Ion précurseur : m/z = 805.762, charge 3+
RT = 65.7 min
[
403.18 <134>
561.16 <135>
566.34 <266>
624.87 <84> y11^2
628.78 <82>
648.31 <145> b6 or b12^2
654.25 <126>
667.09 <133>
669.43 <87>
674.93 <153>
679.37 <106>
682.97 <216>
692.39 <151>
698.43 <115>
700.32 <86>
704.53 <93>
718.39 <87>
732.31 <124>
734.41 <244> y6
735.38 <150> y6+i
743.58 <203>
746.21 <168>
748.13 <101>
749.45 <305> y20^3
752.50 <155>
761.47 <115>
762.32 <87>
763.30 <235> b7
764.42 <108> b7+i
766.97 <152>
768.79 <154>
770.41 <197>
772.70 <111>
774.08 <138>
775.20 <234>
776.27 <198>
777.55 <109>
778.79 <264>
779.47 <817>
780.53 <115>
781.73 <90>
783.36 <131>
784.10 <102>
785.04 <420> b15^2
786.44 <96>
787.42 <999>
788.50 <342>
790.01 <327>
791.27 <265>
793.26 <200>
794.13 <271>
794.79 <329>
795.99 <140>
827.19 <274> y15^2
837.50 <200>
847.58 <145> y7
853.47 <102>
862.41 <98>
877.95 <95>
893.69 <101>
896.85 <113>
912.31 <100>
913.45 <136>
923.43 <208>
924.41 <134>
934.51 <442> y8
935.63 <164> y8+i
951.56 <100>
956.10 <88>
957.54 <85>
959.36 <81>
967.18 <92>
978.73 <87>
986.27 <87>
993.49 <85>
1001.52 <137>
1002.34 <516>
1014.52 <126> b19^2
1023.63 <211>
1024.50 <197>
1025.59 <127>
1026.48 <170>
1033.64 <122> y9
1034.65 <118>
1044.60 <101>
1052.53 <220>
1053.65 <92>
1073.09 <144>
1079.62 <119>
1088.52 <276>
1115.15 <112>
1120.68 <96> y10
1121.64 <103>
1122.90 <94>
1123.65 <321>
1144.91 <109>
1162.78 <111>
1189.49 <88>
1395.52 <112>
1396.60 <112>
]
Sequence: AVTGYRDPYSGQSVSLFQALKK
Certainty: 99%
Formula: C109H171N29O33
Calculated mass: 2414.2594 Da
Matched intensity: 18%
Bond coverage: 9 of 21
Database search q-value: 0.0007
Neutral mass: 2414.264 Da

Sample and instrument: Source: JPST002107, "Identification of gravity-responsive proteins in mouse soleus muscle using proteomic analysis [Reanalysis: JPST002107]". Sample organism: Mus musculus. Proteomic study of mouse soleus muscle under altered gravity (spaceflight, hypergravity and hindlimb unloading) to find gravity-responsive proteins linked to muscle and bone loss. Muscles from male C57BL/6J mice were analysed against matched controls, and soluble and insoluble protein fractions appear to have been measured separately. Proteolysis: trypsin. MS instrument: LTQ Orbitrap Elite | fragmentation: CID. The fragment scans are low resolution (about ±0.5 m/z).